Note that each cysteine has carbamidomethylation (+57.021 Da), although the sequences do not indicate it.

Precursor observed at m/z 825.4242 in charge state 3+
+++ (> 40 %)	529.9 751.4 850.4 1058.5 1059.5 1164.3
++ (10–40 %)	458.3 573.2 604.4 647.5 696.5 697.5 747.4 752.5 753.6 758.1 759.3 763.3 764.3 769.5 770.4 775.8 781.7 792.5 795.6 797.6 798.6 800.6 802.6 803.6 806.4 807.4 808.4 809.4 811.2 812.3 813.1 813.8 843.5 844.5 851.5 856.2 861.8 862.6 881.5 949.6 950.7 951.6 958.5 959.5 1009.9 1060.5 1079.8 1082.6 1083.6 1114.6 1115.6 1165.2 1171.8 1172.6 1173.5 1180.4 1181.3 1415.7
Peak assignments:
y6 604.4
y7 751.4
y8 850.4
y9 949.6
y18++ 951.6
y23++ 1180.4
b5 458.3
b6 573.2
b8 769.5
b11 1082.6
b17++ 862.6
b21++ 1079.8
b23++ 1164.3
y7 isotope 752.5
y8 isotope 851.5
b11 isotope 1083.6
Call: DATGIDPVSLIAFD[Dehydrated]KVVM[Oxidation]TADAVK, 40%
Measured neutral mass: 2473.251 Da

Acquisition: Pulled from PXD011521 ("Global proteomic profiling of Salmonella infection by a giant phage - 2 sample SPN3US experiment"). Proteolytic enzyme: trypsin. The peptides were measured on LTQ Orbitrap Velos. Fragment masses are of low resolution, good to about 0.5 m/z.